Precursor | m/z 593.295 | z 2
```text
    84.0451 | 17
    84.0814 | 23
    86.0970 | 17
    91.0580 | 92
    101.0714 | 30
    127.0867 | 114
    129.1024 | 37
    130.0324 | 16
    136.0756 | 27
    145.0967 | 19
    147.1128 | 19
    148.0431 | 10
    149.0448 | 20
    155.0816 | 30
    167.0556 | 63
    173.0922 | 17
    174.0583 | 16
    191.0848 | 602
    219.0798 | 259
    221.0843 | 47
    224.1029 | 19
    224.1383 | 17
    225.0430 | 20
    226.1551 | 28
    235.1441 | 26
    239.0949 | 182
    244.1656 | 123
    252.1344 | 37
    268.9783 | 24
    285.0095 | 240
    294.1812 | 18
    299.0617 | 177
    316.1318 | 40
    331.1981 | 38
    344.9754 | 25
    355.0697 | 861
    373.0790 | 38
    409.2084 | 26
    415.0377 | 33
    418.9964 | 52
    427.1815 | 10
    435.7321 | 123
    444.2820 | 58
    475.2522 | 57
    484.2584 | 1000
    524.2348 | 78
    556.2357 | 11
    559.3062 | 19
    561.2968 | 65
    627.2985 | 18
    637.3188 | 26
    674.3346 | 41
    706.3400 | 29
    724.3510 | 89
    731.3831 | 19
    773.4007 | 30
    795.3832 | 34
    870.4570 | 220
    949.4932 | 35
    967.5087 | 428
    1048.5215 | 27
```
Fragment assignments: [(147.1128, "y(1)"), (244.1656, "y(2)"), (331.1981, "y(3)"), (444.2820, "y(4)"), (559.3062, "y(5)"), (674.3346, "y(6)"), (773.4007, "y(7)"), (870.4570, "y(8)"), (435.7321, "y(8)++"), (967.5087, "y(9)"), (484.2584, "y(9)++"), (219.0798, "b(2)"), (316.1318, "b(3)"), (129.1024, "y(1)-H2O"), (226.1551, "y(2)-H2O"), (949.4932, "y(9)-H2O"), (475.2522, "y(9)-H2O++"), (155.0816, "b(2)-CH4SO"), (252.1344, "b(3)-CH4SO"), (191.0848, "a(2)"), (561.2968, "precursor-CH4SO++"), (294.1812, "PPV internal"), (409.2084, "PPVD internal"), (427.1815, "PVDD internal"), (524.2348, "PPVDD internal"), (627.2985, "PVDDLS internal"), (637.3188, "PPVDDL internal"), (84.0814, "immonium K-NH3"), (86.0970, "immonium L/I")]
Matches: {"M(ox)APPVDDLSPK": "99%"}
Calculated monoisotopic mass: 1184.5747 Da | Explained intensity: 59% | Bond coverage: 9 of 10 | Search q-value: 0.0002 | From protein: PHD finger protein 3 (PHF3, Q92576) | Protein's organism: Homo sapiens | Observed mass: 1184.575 Da | Stretches of unproven order: M1-A2

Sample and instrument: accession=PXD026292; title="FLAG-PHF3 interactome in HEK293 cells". The sample was sourced from Homo sapiens. The study identifies PHF3 as a reader of the phosphorylated RNA polymerase II C-terminal domain and a regulator of transcription and mRNA stability. This dataset maps the PHF3 interactome: FLAG-tagged PHF3 was transiently expressed in HEK293T cells and immunoprecipitated with anti-FLAG beads, with empty-vector immunoprecipitations as controls, across several independent experiments. Conditions of this sample: strain: HEK293T; material: cells (anti-FLAG immunoprecipitate); time: 48 h after transfection. Digestion protease: trypsin. Precursors were fragmented using HCD; instrument: Q Exactive.